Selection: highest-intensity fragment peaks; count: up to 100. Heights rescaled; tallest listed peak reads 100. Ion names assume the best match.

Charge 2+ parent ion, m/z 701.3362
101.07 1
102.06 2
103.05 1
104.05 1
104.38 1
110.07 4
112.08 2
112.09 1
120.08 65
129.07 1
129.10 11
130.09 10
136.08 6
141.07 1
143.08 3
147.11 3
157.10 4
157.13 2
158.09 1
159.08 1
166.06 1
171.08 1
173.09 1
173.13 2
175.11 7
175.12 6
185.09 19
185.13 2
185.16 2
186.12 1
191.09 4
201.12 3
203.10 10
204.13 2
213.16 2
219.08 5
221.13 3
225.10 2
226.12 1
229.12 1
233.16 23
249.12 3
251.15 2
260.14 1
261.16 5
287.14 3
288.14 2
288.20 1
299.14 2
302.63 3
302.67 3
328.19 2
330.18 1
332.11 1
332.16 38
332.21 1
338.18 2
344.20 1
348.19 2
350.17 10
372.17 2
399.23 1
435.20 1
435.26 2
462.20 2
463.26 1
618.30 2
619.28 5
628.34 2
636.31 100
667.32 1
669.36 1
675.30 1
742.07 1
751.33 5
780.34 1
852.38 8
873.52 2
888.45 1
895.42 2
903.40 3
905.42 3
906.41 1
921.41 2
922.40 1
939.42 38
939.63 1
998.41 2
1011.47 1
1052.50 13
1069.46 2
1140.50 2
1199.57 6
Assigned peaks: 175.12 -> y1, 338.18 -> y2, 636.31 -> y5, 751.33 -> y6, 852.38 -> y7, 939.42 -> y8, 1052.50 -> y9, 1199.57 -> y10, 203.10 -> b2, 350.17 -> b3, 463.26 -> b4, 158.09 -> y1-NH3, 435.20 -> y3-NH3, 618.30 -> y5-H2O, 619.28 -> y5-NH3, 921.41 -> y8-H2O, 185.09 -> b2-H2O, 332.16 -> b3-H2O, 175.11 -> a2, 435.26 -> a4, 173.13 -> IS-CO internal, 201.12 -> IS internal, 221.13 -> TF-CO internal, 233.16 -> FI-CO internal, 249.12 -> TF internal, 261.16 -> FI internal, 299.14 -> PSN internal, 330.18 -> FIS-H2O internal, 348.19 -> FIS internal, 462.20 -> PSNY internal, 112.09 -> imm(R-NH3), 120.08 -> imm(F), 136.08 -> imm(Y)
Putative peptide: TTFISTDPSNYR, 0.99
Chemical formula: C61H92N16O22
Calculated monoisotopic mass: 1400.6572 Da
Mass error: +0.5 ppm
Intensity explained: 75%
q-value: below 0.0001
Taxon: Echinococcus multilocularis
Neutral mass: 1400.658 Da
Residues whose order the peaks leave open: P8-N10

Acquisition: In terms of species, the sample is from Echinococcus multilocularis. The study characterises the proteome of in vitro grown Echinococcus multilocularis metacestodes, comparing vesicle tissue, vesicle fluid and conditioned culture medium, plus vesicle fluid from infected mice, and uses targeted proteomics to follow uptake of HA-tagged antigen B subunits. Sample details: material: metacestode vesicle tissue; method: nanoLC C18, Q Exactive, data-dependent label-free. Digestion enzyme: trypsin. The fragmentation method was HCD.